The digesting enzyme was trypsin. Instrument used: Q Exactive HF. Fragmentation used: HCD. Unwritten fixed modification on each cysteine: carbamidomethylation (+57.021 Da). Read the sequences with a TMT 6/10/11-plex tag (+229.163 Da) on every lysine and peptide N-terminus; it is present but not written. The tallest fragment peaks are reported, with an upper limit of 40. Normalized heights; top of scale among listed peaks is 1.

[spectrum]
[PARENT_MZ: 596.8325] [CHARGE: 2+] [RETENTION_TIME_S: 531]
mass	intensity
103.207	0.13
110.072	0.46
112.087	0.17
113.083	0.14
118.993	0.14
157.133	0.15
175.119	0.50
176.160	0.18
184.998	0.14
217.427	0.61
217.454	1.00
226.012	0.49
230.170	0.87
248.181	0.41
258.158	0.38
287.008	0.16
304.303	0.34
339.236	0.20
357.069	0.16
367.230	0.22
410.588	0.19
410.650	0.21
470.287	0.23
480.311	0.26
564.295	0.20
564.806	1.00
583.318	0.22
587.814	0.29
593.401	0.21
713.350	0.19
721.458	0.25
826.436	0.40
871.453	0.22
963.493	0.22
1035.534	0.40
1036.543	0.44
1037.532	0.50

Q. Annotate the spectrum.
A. 175.119 y1; 713.350 y5; 826.436 y6; 367.230 b1; 480.311 b2; 593.401 b3; 721.458 b4; 339.236 a1; 110.072 H immonium; 112.087 R-NH3 immonium; 230.170 whole tag

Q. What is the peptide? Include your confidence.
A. HLLQHCR (confidence 98%)

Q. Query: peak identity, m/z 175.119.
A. Ion: y1. m/z: 175.119. Corresponds to the last residue (R), charge 1+.

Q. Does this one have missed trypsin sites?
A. There are none.